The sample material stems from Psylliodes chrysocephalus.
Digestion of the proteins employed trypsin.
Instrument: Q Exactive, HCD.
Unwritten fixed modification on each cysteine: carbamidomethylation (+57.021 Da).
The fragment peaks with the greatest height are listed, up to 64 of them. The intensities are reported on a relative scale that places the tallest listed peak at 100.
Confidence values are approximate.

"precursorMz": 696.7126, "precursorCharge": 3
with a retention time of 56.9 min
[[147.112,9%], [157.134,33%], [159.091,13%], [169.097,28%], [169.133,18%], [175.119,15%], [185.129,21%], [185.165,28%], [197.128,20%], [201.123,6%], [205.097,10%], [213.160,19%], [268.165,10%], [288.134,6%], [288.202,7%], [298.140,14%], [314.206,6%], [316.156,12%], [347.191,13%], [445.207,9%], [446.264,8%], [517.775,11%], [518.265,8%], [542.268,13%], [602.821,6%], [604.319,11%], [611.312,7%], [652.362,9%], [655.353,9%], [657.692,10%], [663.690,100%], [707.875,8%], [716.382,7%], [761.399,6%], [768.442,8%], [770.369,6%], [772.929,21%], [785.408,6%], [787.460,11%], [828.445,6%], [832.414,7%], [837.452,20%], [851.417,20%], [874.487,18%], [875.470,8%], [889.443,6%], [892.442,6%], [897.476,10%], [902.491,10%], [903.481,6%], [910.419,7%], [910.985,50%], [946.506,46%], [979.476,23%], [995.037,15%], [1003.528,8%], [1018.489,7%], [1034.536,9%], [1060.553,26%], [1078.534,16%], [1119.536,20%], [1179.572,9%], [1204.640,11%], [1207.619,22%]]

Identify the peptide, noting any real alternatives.
VPAFELQVGLHELLGHGSGK (near certain)

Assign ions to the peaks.
147.11: y1+; 169.13: a2+; 197.13: b2+; 268.17: b3+; 445.21: int PAFE; 517.78: y10++; 542.27: y6+; 602.82: y12++; 652.36: y13++; 655.35: y7+; 663.69: y19+++; 707.88: y14-NH3++; 716.38: y14++; 768.44: y8+; 772.93: y15++; 785.41: b7+; 828.45: y16-H2O++; 837.45: y16++; 897.48: y9+; 910.99: y17++; 946.51: y18++; 995.04: y19++; 1034.54: y10+; 1204.64: y12+